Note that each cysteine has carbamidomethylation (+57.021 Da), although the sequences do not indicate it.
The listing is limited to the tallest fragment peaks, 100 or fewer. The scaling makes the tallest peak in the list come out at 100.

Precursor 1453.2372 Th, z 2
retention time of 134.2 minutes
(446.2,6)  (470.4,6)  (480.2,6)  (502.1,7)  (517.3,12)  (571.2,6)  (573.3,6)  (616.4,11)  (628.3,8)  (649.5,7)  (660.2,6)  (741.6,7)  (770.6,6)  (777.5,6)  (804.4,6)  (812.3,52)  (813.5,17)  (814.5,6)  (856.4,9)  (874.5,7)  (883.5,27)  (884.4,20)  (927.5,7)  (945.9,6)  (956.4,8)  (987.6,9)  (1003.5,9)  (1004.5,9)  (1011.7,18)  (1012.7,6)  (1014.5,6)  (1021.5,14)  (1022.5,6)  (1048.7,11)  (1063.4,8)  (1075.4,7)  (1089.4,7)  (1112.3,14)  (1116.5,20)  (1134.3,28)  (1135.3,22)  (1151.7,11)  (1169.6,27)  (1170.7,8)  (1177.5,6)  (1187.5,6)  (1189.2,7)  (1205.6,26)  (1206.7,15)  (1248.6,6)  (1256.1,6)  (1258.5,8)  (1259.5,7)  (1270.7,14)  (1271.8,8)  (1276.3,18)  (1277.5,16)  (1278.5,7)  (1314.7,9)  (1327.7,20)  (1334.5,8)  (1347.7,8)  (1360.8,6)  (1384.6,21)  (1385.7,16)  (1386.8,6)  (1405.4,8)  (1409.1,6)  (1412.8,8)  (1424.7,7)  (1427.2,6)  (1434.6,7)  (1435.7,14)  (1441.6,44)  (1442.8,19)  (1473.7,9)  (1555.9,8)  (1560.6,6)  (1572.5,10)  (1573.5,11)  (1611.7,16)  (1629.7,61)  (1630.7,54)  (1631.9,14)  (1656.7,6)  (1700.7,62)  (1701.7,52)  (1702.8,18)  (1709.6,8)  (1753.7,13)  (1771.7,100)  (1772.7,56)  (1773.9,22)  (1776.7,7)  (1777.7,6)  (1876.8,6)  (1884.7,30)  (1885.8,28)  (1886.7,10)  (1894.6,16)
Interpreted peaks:
446.2  y4
517.3  y5 +A
616.4  y6 +V
812.3  y8 +PV
883.5  y9 +A
1112.3  y12 +TGA
1169.6  y13 +G
1270.7  y14 +T
1327.7  y15 +G
1384.6  y16 +G
1441.6  y17 +G
1572.5  y18 +M
1629.7  y19 +G
1700.7  y20 +A
1771.7  y21 +A
1884.7  y22 +I
628.3  b7
1021.5  b10 +M[Oxidation]VF
1134.3  b11 +I
1205.6  b12 +A
1276.3  b13 +A
1894.6  b21
1424.7  y17-NH3
1611.7  y19-H2O
1753.7  y21-H2O
856.4  b9-H2O
1116.5  b11-H2O
1187.5  b12-H2O
1258.5  b13-H2O
1560.6  b17-H2O
1876.8  b21-H2O
1177.5  a12
1248.6  a13
1022.5  b10+i
1135.3  b11+i
1170.7  y13+i
1206.7  b12+i
1259.5  b13-H2O+i
1271.8  y14+i
1277.5  b13+i
1385.7  y16+i
1573.5  y18+i
1630.7  y19+i
1701.7  y20+i
1772.7  y21+i
1885.8  y22+i
Sequence: AALEGADM[Oxidation]VFIAAGMGGGTGTGAAPVVAEVAK (99%)
Mods: oxidation on M8
Molecular formula: C125H205N33O42S2
Error: +8.2 ppm
Bond coverage: 18 of 31
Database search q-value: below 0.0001
Organism: Escherichia coli
Neutral mass: 2904.460 Da
Order not shown by the fragments: A1-D7, M8-F10, G22-A23, P25-V26, E29-K32

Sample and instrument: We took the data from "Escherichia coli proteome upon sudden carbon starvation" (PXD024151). The sample derives from Escherichia coli. Sample conditions: material: cells. Proteolysis: trypsin. Instrument = LTQ Orbitrap Elite; fragmentation = CID. Fragment m/z values are accurate only to about 0.5.